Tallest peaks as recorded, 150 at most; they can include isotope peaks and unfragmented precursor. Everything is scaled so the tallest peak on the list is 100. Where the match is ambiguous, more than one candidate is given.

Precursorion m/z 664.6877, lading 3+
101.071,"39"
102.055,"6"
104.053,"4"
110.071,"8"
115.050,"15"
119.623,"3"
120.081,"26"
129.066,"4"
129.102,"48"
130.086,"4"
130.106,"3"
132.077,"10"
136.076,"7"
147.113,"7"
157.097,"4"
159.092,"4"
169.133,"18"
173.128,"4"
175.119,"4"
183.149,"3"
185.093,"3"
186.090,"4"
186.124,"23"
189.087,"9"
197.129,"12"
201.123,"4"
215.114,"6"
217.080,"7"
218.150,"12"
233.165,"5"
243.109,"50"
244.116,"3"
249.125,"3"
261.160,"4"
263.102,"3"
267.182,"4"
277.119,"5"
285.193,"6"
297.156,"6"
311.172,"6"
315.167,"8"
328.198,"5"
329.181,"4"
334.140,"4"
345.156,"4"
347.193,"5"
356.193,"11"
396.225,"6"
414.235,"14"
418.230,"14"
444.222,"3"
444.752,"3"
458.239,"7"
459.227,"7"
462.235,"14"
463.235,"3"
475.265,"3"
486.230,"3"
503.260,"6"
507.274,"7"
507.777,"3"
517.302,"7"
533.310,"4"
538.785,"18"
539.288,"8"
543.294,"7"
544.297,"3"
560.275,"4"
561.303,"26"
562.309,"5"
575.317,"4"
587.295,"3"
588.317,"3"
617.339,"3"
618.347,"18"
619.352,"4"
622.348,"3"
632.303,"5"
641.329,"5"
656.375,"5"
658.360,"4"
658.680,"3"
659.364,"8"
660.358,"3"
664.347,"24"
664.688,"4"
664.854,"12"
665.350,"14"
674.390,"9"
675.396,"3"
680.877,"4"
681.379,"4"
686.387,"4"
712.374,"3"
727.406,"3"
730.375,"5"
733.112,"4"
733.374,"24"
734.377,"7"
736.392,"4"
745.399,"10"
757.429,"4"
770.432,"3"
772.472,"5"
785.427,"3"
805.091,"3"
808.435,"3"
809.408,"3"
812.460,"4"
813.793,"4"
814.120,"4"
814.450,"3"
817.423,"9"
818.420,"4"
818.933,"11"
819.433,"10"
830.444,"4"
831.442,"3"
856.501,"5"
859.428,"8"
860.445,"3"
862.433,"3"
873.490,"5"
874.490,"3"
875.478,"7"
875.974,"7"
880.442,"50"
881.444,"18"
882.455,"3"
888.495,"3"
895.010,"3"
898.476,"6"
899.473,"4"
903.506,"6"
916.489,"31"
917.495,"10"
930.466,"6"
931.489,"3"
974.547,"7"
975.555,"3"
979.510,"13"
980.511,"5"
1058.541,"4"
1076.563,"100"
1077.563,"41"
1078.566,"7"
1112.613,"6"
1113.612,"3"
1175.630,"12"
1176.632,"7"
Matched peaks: 147.113 is y1+ | 218.150 is y2+ | 347.193 is y3+ | 418.230 is y4+ | 517.302 is y5+ | 618.347 is y6+ | 733.374 is y7+ | 880.442 is y8+ | 979.510 is y9+ | 1076.563 is y10+ | 538.785 is y10++ | 1175.630 is y11+ | 588.317 is y11++ | 680.877 is y13++ | 745.399 is y14++ | 818.933 is y15++ | 875.478 is y16++ | 115.050 is b2+ | 243.109 is b3+ | 356.193 is b4+ | 503.260 is b5+ | 632.303 is b6+ | 817.423 is b8+ | 916.489 is b9+ | 507.274 is b10++ | 1112.613 is b11+ | 129.102 is y1-H2O+ | 130.086 is y1-NH3+ | 201.123 is y2-NH3+ | 329.181 is y3-H2O+ | 862.433 is y8-H2O+ | 736.392 is y14-H2O++ | 486.230 is b5-NH3+ | 898.476 is b9-H2O+ | 215.114 is a3+ | 328.198 is a4+ | 475.265 is a5+ | 888.495 is a9+ | 658.680 is precursor-H2O+++ | 664.688 is precursor+++ | 169.133 is int VP-CO | 186.124 is int GK | 189.087 is int DT-CO | 197.129 is int VP | 217.080 is int DT | 233.165 is int LF-CO | 249.125 is int FE-CO | 261.160 is int LF | 263.102 is int FD | 277.119 is int FE | 285.193 is int GKV | 297.156 is int EGK-H2O | 315.167 is int EGK | 334.140 is int FEG | 414.235 is int EGKV | 459.227 is int PVFD | 462.235 is int FEGK | 560.275 is int PVFDT | 101.071 is Imm-Q | 102.055 is Imm-E | 120.081 is Imm-F | 130.106 is y1-H2O+ isotope | 463.235 is int FEGK isotope | 507.777 is b10++ isotope | 539.288 is y10++ isotope | 619.352 is y6+ isotope | 681.379 is y13++ isotope | 734.377 is y7+ isotope | 818.420 is b8+ isotope | 819.433 is y15++ isotope | 875.974 is y16++ isotope | 881.444 is y8+ isotope | 882.455 is y8+ 2nd isotope | 899.473 is b9-H2O+ isotope | 917.495 is b9+ isotope | 980.511 is y9+ isotope | 1077.563 is y10+ isotope | 1078.566 is y10+ 2nd isotope | 1113.612 is b11+ isotope | 1176.632 is y11+ isotope
Peptide matches:
1. GGQLFEGKVPVFDTVAEAK [99%]
Formula: C91H142N22O28
Precursor error: +2.4 ppm
Explained intensity: 72%
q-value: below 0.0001
Protein's organism: Akkermansia muciniphila
Measured neutral mass: 1991.041 Da

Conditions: The origin of the sample is Akkermansia muciniphila ATCC BAA-835. The digesting enzyme was trypsin. Run on Orbitrap Exploris 480, fragmented with HCD.